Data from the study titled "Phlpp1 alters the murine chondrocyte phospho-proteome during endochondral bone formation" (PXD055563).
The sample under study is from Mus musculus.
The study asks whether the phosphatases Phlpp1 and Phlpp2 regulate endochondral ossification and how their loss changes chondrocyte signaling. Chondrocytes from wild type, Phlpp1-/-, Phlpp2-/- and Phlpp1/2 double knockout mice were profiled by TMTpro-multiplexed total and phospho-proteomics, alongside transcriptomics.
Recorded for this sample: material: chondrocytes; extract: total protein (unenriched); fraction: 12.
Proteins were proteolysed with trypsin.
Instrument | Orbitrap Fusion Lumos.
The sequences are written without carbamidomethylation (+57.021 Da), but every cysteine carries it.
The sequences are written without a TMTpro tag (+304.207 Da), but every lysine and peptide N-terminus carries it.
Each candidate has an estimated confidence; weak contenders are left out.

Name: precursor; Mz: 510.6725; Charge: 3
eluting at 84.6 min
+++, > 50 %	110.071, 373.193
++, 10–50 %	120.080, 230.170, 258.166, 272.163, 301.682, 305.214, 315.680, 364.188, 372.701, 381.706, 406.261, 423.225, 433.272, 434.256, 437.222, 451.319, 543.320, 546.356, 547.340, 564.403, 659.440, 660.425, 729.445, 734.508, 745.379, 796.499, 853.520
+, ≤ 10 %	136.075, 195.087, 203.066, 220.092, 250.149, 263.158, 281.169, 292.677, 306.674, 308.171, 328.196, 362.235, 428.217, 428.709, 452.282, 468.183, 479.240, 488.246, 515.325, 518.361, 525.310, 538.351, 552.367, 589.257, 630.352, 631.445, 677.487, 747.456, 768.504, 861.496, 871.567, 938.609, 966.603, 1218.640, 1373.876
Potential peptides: {"QLLHGILK": "99%"}
PTMs: only the fixed ones; Calculated mass: 1528.9950 Da; Precursor mass error: +0.4 ppm; Matched intensity: 33%; Bonds covered: 7 of 7; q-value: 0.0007; Source protein: E3 ubiquitin-protein ligase listerin (Ltn1, Q6A009); Protein positions: 1183-1190; Protein's organism: Mus musculus; Stretches of unproven order: none
Identified fragments: 451.319 is y1, 564.403 is y2, 677.487 is y3, 734.508 is y4, 871.567 is y5, 433.272 is b1, 546.356 is b2, 659.440 is b3, 796.499 is b4, 853.520 is b5, 966.603 is b6, 518.361 is a2, 631.445 is a3, 768.504 is a4, 938.609 is a6, 308.171 is internal LHG, 110.071 is imm(H), 305.214 is intact tag